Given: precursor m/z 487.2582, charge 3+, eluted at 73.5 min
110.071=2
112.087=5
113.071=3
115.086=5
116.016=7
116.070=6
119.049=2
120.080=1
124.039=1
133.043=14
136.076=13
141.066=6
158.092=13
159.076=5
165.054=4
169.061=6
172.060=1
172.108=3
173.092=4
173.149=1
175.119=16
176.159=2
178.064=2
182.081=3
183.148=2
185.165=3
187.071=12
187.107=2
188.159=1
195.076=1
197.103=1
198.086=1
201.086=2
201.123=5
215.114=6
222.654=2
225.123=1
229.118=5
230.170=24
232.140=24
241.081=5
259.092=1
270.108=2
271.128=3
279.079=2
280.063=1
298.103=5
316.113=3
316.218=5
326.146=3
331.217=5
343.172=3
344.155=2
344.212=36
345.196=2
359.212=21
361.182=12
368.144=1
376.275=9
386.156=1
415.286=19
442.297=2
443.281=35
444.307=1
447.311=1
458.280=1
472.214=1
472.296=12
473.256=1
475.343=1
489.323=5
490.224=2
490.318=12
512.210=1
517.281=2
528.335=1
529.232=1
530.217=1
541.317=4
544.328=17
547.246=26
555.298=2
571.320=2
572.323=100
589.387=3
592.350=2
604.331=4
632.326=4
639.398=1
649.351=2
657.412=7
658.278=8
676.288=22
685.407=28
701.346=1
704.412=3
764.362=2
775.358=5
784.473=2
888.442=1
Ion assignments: 175.119 -> y1 +R, 232.140 -> y2 +G, 361.182 -> y3 +E, 490.224 -> y4 +E, 547.246 -> y5 +G, 676.288 -> y6 +E, 775.358 -> y7 +V, 888.442 -> y8 +L, 344.212 -> b1 +(tmt)-N, 443.281 -> b2 +V, 572.323 -> b3 +E, 685.407 -> b4 +L, 784.473 -> b5 +V, 158.092 -> y1-NH3, 215.114 -> y2-NH3, 343.172 -> y3-H2O, 344.155 -> y3-NH3, 472.214 -> y4-H2O, 529.232 -> y5-H2O, 530.217 -> y5-NH3, 658.278 -> y6-H2O, 555.298 -> b3-NH3, 316.218 -> a1, 415.286 -> a2, 544.328 -> a3, 657.412 -> a4, 159.076 -> internal EG-CO, 169.061 -> internal EG-H2O, 187.071 -> internal EG, 201.123 -> internal VE-CO, 229.118 -> internal VE, 241.081 -> internal EE-H2O, 259.092 -> internal EE, 298.103 -> internal EGE-H2O, 316.113 -> internal EGE, 112.087 -> Imm-R-NH3, 230.170 -> cleaved tag
Peptide matches:
#1 (tmt)-NVELVEGEEGR - 0.99
Mods: a TMT 6/10/11-plex tag on the N-terminus
Calculated monoisotopic mass: 1458.7517 Da
Precursor mass error: +0.7 ppm
Matched intensity: 69%
Bonds covered: 10 of 10
Organism: Homo sapiens
Measured neutral mass: 1458.753 Da
Stretches of unproven order: none

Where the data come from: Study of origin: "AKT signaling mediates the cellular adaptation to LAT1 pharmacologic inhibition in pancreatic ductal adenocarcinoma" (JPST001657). Sample organism: Homo sapiens. Sample conditions: strain: MIA PaCa-2; material: cells. Proteins were digested with trypsin. Instrument for these spectra: Q Exactive.